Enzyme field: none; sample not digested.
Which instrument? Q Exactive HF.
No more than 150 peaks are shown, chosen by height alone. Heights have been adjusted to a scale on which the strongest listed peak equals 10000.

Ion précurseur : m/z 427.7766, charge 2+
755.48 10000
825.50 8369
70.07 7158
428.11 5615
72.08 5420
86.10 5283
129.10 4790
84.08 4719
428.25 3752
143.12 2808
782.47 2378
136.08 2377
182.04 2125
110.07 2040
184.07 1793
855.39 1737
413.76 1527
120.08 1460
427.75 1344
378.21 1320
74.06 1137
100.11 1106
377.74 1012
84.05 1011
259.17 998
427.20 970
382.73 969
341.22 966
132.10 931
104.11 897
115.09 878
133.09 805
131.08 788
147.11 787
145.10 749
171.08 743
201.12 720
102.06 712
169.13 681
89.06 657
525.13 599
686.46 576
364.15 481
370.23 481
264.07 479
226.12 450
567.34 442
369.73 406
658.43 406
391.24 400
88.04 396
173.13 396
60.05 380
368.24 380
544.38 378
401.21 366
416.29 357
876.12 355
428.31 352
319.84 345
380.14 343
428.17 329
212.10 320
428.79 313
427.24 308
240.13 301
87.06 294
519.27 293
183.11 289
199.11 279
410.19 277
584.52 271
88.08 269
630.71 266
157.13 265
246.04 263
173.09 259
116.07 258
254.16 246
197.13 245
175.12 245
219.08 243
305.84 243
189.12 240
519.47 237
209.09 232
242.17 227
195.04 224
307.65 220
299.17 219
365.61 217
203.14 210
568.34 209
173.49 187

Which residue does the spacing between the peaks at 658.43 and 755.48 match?
With a residue mass of 97.05, proline (P) matches the gap of 97.05.

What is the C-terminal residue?
Leucine or isoleucine (L/I).

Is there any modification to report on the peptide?
The answer is no.

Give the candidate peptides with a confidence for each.
  VPNKKVGL	0.90

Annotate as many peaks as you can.
70.07 is immonium P; 72.08 is immonium V; 84.08 is immonium K-NH3; 86.10 is immonium L/I; 87.06 is immonium N; 132.10 is y1; 169.13 is a2; 189.12 is y2; 197.13 is b2; 369.73 is y7-NH3^2+; 416.29 is y4; 544.38 is y5; 658.43 is y6; 755.48 is y7

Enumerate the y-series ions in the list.
y1, y2, y4, y5, y6 and y7.

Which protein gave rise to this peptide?
Sterol 26-hydroxylase, mitochondrial (CYP27A1, Q02318), residues 517 to 524.

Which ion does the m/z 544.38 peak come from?
m/z 544.38 is due to y5, that is, the last 5 residues (KKVGL), charge 1+.